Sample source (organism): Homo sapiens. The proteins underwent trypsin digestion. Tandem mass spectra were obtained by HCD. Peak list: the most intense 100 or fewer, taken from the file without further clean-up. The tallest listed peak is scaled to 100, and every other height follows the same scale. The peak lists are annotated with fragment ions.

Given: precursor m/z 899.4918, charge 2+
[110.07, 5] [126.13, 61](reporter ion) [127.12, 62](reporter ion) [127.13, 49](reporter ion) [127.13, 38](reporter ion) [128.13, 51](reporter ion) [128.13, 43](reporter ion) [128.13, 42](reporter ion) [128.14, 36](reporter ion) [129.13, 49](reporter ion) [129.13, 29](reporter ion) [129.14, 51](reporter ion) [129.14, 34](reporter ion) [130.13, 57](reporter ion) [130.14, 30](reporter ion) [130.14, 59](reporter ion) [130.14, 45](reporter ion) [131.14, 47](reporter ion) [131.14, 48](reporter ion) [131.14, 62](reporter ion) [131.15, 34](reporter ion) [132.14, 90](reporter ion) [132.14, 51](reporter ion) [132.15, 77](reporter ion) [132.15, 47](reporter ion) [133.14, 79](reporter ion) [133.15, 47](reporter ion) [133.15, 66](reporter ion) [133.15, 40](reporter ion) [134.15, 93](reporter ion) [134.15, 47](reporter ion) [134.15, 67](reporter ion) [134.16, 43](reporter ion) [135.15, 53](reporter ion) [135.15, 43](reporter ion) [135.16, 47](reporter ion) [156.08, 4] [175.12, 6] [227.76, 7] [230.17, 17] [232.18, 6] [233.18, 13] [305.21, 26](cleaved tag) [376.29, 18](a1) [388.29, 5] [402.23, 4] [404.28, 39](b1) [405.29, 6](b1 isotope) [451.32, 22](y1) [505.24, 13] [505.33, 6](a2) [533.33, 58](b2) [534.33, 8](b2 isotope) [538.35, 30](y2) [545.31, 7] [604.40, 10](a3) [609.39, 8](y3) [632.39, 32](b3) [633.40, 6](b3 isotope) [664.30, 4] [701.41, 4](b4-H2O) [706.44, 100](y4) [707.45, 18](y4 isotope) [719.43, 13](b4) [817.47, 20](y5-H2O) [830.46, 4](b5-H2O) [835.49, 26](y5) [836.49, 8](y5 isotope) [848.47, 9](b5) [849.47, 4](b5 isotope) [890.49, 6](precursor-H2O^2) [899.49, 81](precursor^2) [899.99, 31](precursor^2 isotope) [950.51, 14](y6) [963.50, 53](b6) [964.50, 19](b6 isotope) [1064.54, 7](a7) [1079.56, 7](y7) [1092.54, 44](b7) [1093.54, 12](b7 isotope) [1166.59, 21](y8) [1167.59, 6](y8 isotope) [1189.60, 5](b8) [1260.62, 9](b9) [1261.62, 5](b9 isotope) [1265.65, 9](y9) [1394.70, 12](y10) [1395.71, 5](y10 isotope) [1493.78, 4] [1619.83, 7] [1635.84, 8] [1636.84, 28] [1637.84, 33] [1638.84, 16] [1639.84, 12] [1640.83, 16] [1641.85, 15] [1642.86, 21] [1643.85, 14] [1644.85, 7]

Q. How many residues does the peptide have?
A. It contains 11 residues.

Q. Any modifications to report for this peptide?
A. The answer is yes: a TMTpro tag on the N-terminus and a TMTpro tag on K11.

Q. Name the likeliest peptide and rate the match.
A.
#1 [TMTpro]-VEVSEDEPASK[TMTpro] (confident, 99%)

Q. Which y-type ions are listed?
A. y1, y2, y3, y4, y5, y6, y7, y8, y9 and y10.

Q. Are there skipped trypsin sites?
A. Missed cleavages: none.

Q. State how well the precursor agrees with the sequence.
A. Computed m/z 899.4899, giving +2.1 ppm error.